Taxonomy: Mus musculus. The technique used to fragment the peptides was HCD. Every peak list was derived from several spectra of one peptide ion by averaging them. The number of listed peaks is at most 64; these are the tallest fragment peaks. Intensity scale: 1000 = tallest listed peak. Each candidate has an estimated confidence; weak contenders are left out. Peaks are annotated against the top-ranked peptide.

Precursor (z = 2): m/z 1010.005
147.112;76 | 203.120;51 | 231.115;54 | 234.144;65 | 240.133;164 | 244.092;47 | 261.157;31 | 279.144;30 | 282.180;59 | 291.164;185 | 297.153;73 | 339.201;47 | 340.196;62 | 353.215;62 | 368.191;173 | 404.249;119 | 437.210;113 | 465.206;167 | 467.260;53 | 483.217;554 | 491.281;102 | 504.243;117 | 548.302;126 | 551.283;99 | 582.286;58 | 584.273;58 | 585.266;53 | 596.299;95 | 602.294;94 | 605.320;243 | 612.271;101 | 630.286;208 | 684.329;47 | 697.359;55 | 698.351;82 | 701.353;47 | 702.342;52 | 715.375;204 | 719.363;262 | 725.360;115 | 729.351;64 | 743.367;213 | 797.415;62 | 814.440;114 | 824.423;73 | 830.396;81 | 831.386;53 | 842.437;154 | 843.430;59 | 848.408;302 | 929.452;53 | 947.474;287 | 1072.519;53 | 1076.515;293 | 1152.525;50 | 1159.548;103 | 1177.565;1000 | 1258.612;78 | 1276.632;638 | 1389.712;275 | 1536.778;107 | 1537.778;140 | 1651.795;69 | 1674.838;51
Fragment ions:
- y(12)+, 1177.565
- y(13)+, 1276.632
- b(5)+, 483.217
- y(9)+, 848.408
- y(11)+, 1076.515
- y(10)+, 947.474
- y(14)+, 1389.712
- y(8)+, 719.363
- y(7)+, 605.320
- b(7)+, 743.367
- b(6)+, 630.286
- a(7)+, 715.375
- y(3)+, 291.164
- b(4)+, 368.191
- b(5)-H2O+, 465.206
- b(2)+, 240.133
- b(8)+, 842.437
- y(15)+ M+1, 1537.778
- y(6)+, 548.302
- y(4)+, 404.249
- b(7)-H2O+, 725.360
- a(8)+, 814.440
- y(15)+, 1536.778
- y(12)-H2O+, 1159.548
- y(5)+, 491.281
- b(6)-H2O+, 612.271
- a(6)+, 602.294
- y(9)-H2O+, 830.396
- y(13)-H2O+, 1258.612
- y(1)+, 147.112
- b(3)+, 297.153
- b(8)-H2O+, 824.423
- y(16)+, 1651.795
- y(2)+, 234.144
- a(4)+, 340.196
- b(8)+ M+1, 843.430
- b(10)+, 1072.519
- y(9)-NH3+, 831.386
- y(8)-NH3+, 702.342
- internal-EN, 244.092
- y(8)-H2O+, 701.353
- internal-FL, 261.157
- b(3)-H2O+, 279.144
Possible identities:
* E(pyro)KGADFLVTEVENGGSLGSK (high)
Molecular formula: C87H139N23O32; Theoretical neutral mass: 2017.9956 Da; Matched intensity: 84%; Protein match: Pyruvate kinase PKM (Pkm, P52480); Protein positions: 187-206